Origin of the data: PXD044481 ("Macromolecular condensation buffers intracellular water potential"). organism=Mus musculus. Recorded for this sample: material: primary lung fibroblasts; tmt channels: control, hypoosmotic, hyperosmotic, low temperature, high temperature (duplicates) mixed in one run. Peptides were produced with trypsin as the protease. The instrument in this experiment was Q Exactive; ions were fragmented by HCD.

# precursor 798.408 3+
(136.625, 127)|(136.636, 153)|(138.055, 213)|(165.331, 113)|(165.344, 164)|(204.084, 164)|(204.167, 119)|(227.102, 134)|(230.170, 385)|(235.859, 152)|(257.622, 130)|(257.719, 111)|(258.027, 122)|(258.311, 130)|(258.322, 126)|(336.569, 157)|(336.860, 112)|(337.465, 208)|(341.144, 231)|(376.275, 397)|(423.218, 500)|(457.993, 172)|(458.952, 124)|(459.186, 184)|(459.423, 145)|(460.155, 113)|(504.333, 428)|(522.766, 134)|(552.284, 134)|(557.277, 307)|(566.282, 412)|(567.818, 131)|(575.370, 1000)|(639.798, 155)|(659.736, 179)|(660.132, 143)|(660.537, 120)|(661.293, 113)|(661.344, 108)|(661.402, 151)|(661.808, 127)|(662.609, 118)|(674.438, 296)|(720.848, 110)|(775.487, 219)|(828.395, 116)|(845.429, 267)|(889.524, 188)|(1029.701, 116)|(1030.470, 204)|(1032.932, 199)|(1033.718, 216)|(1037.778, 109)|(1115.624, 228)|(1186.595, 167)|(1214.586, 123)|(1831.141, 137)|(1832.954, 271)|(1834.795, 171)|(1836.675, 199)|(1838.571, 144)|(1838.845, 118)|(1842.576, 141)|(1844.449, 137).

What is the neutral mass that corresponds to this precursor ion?
2392.202 Da = 3 × (m/z − 1.00728).

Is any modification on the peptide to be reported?
Yes, modified as follows: a TMT 6/10/11-plex tag on the N-terminus, oxidation on M9 and a TMT 6/10/11-plex tag on K17.

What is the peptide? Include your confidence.
(tmt)-ERNTDQASM(ox)PENTVAQK(tmt)
Confidence: 0.99

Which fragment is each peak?
| m/z | ion |
|---|---|
| 575.370 | y(3) |
| 423.218 | b(5)++ |
| 504.333 | y(2) |
| 566.282 | b(8)++ |
| 376.275 | y(1) |
| 230.170 | intact tag |
| 557.277 | b(8)-H2O++ |
| 674.438 | y(4) |
| 845.429 | b(5) |
| 341.144 | internal PEN |
| 1115.624 | y(8) |
| 775.487 | y(5) |
| 889.524 | y(6) |
| 459.186 | internal NTDQ |
| 639.798 | b(9)++ |
| 522.766 | b(7)++ |
| 1214.586 | b(9)-CH4SO |

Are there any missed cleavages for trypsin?
Missed sites: 1, after R2.